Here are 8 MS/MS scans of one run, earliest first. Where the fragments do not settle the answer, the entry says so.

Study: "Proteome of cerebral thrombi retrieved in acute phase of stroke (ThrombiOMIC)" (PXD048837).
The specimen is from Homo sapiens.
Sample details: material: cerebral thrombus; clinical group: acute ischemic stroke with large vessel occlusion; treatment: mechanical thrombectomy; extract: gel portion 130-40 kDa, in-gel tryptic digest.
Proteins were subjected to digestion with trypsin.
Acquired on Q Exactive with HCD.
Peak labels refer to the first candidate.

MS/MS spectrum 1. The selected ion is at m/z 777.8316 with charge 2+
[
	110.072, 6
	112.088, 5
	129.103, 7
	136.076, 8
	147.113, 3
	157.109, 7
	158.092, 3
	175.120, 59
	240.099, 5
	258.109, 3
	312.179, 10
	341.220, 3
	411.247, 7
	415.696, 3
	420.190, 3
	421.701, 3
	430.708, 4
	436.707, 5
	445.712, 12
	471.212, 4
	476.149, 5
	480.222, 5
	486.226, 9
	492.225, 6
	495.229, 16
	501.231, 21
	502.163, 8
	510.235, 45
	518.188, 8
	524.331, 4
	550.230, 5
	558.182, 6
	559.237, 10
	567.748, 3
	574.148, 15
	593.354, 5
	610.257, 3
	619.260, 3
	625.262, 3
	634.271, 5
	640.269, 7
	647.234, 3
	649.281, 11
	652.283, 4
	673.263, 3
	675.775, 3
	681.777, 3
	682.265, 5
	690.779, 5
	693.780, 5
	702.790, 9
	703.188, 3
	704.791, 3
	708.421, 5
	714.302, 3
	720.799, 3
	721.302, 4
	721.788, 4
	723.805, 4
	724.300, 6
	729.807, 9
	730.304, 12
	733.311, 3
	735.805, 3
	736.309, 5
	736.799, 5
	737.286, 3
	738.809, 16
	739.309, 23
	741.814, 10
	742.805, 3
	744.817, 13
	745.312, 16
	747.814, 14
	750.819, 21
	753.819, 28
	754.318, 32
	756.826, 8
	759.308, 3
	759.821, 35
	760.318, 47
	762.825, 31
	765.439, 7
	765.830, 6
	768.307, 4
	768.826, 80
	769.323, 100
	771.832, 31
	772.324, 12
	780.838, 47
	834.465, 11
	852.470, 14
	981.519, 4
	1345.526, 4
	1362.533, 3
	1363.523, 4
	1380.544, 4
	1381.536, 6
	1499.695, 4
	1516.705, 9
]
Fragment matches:
175.120  y1
312.179  y2
411.247  y3
524.331  y4
708.421  y6
765.439  y7
852.470  y8
981.519  y9
567.748  y10++
649.281  y11++
258.109  b2
574.148  b4
703.188  b5
1380.544  b12
690.779  b12++
157.109  y1-H2O
158.092  y1-NH3
593.354  y5-H2O
834.465  y8-H2O
559.237  y10-NH3++
640.269  y11-H2O++
704.791  y12-H2O++
240.099  b2-H2O
1362.533  b12-H2O
1363.523  b12-NH3
681.777  b12-H2O++
682.265  b12-NH3++
768.826  prec-H2O++
769.323  prec-NH3++
110.072  imm(H)
112.088  imm(R-NH3)
136.076  imm(Y)
1381.536  b12 13C
Putative peptide: QEYDESGPSIVHR, carrying a potassium ion in place of a proton (+37.956 Da) at an undetermined site
Certainty: high, 90%

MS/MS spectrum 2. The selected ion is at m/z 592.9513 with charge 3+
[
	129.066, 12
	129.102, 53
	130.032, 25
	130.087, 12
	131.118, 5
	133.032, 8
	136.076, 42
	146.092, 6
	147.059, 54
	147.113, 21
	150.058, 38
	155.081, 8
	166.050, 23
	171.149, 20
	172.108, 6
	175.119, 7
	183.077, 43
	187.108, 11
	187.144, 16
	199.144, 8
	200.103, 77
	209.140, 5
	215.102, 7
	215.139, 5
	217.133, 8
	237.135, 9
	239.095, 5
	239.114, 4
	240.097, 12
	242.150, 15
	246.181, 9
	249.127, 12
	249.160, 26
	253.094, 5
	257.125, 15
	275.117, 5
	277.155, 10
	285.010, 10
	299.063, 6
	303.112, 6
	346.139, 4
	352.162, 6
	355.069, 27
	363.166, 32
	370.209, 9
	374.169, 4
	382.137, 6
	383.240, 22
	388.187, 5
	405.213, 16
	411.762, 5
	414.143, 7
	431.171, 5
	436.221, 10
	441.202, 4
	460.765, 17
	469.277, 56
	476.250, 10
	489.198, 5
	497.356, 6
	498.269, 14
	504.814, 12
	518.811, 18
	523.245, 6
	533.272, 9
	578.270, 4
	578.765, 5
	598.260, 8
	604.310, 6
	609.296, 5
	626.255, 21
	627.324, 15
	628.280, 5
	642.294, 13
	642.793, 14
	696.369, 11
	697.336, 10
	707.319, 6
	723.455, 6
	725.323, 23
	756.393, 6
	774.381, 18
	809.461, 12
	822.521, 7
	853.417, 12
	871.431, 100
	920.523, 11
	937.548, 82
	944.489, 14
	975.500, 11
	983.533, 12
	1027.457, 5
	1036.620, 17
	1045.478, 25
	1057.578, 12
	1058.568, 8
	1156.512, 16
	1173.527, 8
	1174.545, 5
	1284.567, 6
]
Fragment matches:
147.113  y1
246.181  y2
383.240  y3
498.269  y4
774.381  y6
871.431  y7
436.221  y7++
1045.478  y8
523.245  y8++
1173.527  y9
200.103  b2
363.166  b3
476.250  b4
604.310  b5
129.102  y1-H2O
130.087  y1-NH3
609.296  y5-H2O
1027.457  y8-H2O
1156.512  y9-NH3
578.270  y9-H2O++
578.765  y9-NH3++
1284.567  y10-NH3
642.294  y10-H2O++
642.793  y10-NH3++
183.077  b2-NH3
346.139  b3-NH3
172.108  a2
352.162  internal-DHV
370.209  internal-LQQ
374.169  internal-PFE
382.137  internal-EDH
405.213  internal-QYL
431.171  internal-QQC[+71.0371]
489.198  internal-PFED
533.272  internal-QYLQ
626.255  internal-PFEDH
725.323  internal-PFEDHV
136.076  imm(Y)
Putative peptide: AQYLQQC[+71.0371]PFEDHVK
Certainty: very high, 99%

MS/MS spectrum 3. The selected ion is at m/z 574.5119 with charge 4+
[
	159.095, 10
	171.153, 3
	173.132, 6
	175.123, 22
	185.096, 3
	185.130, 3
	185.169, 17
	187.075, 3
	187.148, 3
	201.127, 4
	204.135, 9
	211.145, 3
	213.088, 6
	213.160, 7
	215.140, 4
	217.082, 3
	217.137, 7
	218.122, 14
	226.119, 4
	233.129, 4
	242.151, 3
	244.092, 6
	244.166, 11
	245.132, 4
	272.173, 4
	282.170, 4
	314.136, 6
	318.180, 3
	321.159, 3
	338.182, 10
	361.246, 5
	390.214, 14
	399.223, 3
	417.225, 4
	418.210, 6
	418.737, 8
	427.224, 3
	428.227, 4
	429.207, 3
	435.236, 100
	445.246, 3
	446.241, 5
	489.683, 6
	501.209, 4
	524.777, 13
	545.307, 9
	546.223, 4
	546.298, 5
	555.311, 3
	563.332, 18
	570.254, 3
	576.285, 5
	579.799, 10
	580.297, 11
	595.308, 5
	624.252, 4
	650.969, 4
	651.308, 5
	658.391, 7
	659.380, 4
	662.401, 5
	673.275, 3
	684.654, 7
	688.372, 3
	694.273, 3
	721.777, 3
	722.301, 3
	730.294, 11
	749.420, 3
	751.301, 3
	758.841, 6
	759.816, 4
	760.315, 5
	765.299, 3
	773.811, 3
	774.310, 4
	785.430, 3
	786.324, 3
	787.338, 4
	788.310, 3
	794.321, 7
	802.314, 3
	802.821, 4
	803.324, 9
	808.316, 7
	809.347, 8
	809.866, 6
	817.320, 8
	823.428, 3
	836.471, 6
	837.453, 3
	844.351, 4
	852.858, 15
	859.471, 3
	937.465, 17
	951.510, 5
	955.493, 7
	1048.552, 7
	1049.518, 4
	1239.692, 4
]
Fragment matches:
338.182  y2
435.236  y3
218.122  y3++
563.332  y4
282.170  y4++
662.401  y5
836.471  y7
418.737  y7++
1048.552  y9
524.777  y9++
650.969  y16+++
684.654  y17+++
244.092  b3
321.159  y2-NH3
417.225  y3-H2O
418.210  y3-NH3
579.799  y10-H2O++
580.297  y10-NH3++
570.254  prec-NH3++++
651.308  y16+++ 13C
Putative peptide: GGETSEMYLIQPDSSVKPYR, carrying a calcium ion in place of two protons (+37.947 Da) at an undetermined site
Certainty: low, 40%

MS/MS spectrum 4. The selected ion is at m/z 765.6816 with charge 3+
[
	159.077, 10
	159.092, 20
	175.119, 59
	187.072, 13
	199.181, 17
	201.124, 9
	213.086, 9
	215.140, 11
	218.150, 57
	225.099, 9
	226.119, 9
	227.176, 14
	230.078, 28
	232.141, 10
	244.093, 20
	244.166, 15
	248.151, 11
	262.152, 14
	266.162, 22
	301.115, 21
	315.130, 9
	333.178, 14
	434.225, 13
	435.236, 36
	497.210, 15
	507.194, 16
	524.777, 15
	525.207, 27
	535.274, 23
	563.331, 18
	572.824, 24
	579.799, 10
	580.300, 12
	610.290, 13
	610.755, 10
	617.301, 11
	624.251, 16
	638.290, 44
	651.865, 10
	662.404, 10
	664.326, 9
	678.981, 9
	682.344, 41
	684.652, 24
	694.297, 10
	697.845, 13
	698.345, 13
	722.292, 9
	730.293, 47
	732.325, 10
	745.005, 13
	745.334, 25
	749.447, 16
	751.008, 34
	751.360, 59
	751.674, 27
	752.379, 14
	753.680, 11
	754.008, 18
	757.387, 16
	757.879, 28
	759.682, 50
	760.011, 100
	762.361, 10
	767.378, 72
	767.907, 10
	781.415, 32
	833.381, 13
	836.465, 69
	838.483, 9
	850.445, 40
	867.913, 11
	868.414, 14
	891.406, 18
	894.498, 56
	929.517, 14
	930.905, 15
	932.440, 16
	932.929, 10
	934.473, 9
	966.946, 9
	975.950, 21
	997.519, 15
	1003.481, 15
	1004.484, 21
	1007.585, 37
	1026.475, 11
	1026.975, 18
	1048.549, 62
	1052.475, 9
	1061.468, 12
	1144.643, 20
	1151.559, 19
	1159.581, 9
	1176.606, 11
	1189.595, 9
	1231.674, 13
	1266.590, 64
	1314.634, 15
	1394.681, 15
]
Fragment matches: -
Putative peptide: no confident match

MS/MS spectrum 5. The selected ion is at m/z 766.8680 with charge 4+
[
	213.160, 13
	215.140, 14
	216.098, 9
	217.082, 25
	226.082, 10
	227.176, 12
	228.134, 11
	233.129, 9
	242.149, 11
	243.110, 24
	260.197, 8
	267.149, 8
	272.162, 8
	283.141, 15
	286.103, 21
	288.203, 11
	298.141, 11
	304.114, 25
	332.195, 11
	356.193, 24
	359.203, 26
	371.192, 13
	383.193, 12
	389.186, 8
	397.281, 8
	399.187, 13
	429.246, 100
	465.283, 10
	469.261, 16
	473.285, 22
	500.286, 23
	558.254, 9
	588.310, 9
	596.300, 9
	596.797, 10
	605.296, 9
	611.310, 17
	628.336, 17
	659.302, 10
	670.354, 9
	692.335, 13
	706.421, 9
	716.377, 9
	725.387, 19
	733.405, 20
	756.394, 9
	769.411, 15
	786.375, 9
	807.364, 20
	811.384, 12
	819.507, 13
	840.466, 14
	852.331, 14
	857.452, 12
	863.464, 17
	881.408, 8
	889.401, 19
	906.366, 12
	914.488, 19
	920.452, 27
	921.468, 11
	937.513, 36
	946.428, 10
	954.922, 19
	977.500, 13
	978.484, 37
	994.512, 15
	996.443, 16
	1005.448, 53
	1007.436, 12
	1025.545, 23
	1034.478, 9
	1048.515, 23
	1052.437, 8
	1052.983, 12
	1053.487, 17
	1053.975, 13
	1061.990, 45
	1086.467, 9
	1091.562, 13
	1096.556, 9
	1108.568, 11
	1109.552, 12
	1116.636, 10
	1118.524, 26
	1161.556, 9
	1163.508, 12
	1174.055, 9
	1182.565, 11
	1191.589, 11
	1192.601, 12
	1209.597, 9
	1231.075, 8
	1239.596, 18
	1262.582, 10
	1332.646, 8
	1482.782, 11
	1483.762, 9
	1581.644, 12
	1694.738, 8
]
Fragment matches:
288.203  y2
473.285  y4
588.310  y5
881.408  y16++
954.922  y17++
1005.448  y18++
1061.990  y19++
1118.524  y20++
1182.565  y21++
1239.596  y22++
272.162  b3
996.443  y18-H2O++
1052.983  y19-H2O++
1053.487  y19-NH3++
1174.055  y21-NH3++
1231.075  y22-NH3++
Putative peptide: AVTDSINQLITM[+15.9949]CTQQAPGQKECDNALR
Certainty: moderate, 75%
Next best: AVTDSINQLITMCTQQAP[+15.9949]GQKECDNALR, very low, 15%

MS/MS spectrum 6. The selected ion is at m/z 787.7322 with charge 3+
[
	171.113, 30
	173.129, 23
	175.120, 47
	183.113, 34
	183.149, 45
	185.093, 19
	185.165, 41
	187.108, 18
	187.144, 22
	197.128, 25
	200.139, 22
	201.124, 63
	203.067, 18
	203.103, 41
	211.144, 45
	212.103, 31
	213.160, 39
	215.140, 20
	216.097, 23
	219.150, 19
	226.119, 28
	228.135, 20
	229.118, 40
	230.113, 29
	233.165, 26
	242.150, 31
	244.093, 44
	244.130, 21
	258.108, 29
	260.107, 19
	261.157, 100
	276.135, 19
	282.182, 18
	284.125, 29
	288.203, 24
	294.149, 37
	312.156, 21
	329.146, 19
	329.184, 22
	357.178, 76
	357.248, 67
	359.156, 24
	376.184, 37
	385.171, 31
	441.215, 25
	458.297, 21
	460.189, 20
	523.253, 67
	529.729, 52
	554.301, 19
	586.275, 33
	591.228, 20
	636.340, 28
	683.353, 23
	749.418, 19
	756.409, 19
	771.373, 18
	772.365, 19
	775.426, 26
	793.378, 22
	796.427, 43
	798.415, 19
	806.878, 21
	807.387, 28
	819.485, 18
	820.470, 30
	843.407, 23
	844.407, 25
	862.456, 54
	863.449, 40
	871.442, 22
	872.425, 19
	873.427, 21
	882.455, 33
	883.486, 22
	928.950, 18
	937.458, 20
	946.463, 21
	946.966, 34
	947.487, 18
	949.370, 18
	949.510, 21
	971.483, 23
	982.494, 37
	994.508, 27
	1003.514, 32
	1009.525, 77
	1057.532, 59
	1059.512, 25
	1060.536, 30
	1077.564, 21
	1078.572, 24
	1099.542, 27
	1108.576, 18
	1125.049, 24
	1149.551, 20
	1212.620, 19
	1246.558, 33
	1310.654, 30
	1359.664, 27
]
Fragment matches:
261.157  y2
376.184  y3
523.253  y4
636.340  y5
749.418  y6
820.470  y7
949.510  y8
1077.564  y9
946.463  y16++
229.118  b2
357.178  b3
529.729  b9++
586.275  b10++
771.373  b13++
806.878  b14++
244.130  y2-NH3
359.156  y3-NH3
1060.536  y9-NH3
873.427  y15-NH3++
937.458  y16-H2O++
994.508  y17-NH3++
1099.542  b19-NH3++
201.124  a2
329.184  a3
329.146  internal-QEA
807.387  b14++ 13C
946.966  y16++ 13C
1078.572  y9 13C
Putative peptide: IDQLEGDHQLIQEALIFDNK, carrying a sodium ion in place of a proton (+21.982 Da) at an undetermined site
Certainty: high, 90%

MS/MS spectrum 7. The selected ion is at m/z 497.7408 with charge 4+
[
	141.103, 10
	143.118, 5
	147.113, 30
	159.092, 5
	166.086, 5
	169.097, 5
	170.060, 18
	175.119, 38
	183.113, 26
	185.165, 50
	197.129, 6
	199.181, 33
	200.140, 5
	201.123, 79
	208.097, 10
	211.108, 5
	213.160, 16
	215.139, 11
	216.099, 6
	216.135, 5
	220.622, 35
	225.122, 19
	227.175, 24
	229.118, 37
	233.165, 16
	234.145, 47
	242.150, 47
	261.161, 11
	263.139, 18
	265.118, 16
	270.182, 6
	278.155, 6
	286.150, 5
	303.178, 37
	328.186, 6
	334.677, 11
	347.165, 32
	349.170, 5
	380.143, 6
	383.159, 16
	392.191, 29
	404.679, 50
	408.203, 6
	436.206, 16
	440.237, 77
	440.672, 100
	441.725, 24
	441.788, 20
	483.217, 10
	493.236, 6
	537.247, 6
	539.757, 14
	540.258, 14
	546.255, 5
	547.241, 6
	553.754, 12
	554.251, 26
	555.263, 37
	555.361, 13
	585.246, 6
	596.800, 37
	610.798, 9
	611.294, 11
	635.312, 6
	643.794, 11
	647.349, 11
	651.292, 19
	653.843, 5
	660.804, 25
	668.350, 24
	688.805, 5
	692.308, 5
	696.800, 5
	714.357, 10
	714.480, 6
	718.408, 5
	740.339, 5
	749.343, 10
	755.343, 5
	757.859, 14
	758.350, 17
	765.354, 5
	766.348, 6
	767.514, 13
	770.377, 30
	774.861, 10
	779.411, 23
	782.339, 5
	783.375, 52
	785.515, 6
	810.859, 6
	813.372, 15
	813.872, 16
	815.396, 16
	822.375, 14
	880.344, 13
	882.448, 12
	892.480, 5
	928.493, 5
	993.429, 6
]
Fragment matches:
175.119  y1
303.178  y2
440.237  y3
220.622  y3++
555.263  y4
668.350  y5
334.677  y5++
783.375  y6
392.191  y6++
882.448  y7
441.725  y7++
688.805  y11++
540.258  y13+++
242.150  b2
880.344  b7
993.429  b8
286.150  y2-NH3
537.247  y4-H2O
766.348  y6-NH3
225.122  b2-NH3
493.236  prec-H2O++++
328.186  internal-LVD
Putative peptide: LQQELDDLLVDLDHQR with a calcium ion in place of two protons (+37.947 Da) (unlocalised)
Certainty: high, 90%

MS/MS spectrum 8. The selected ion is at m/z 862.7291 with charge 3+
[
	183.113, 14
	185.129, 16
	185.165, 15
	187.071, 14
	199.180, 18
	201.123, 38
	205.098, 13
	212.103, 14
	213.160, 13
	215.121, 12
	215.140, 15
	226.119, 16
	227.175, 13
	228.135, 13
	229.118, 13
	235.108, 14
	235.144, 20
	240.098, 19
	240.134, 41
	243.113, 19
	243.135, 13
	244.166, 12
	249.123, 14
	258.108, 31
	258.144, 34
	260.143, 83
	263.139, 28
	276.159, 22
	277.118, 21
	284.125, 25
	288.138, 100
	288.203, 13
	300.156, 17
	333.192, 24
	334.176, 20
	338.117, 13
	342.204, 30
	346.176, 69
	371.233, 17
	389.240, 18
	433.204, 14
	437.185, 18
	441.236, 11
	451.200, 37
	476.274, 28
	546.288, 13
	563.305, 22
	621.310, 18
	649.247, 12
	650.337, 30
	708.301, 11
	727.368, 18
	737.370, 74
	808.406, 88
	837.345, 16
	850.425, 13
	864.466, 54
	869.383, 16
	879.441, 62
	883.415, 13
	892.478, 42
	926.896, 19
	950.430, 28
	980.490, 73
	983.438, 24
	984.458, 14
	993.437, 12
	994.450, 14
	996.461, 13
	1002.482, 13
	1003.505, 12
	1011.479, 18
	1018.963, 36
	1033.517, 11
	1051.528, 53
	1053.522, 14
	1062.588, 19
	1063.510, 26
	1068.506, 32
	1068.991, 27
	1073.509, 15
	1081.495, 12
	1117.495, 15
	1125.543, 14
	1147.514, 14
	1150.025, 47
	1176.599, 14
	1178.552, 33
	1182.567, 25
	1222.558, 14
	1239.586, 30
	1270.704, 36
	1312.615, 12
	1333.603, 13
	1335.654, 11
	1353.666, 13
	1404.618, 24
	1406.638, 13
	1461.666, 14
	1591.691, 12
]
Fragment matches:
276.159  y2
389.240  y3
476.274  y4
563.305  y5
650.337  y6
737.370  y7
808.406  y8
879.441  y9
980.490  y10
1051.528  y11
1182.567  y12
1333.603  y13
1461.666  y14
869.383  y16++
926.896  y17++
983.438  y18++
1018.963  y19++
1068.506  y20++
1150.025  y21++
288.138  b2
451.200  b3
621.310  b5
1125.543  b9
1404.618  b11
258.144  y2-H2O
371.233  y3-H2O
1033.517  y11-H2O
260.143  a2
183.113  internal-SL-H2O
185.129  internal-AL
201.123  internal-SL
215.140  internal-LE-CO
229.118  internal-LD
235.144  internal-YV-CO
240.098  internal-EQ-H2O
243.135  internal-LE
249.123  internal-FE-CO
258.108  internal-EQ
263.139  internal-YV
277.118  internal-FE
300.156  internal-ALD
334.176  internal-YVA
338.117  internal-C[+71.0371]Y
437.185  internal-C[+71.0371]YV
Putative peptide: LC[+71.0371]YVALDFEQEMATAASSSSLEK and a sodium ion in place of a proton (+21.982 Da), position not fixed by the fragments
Certainty: high, 90%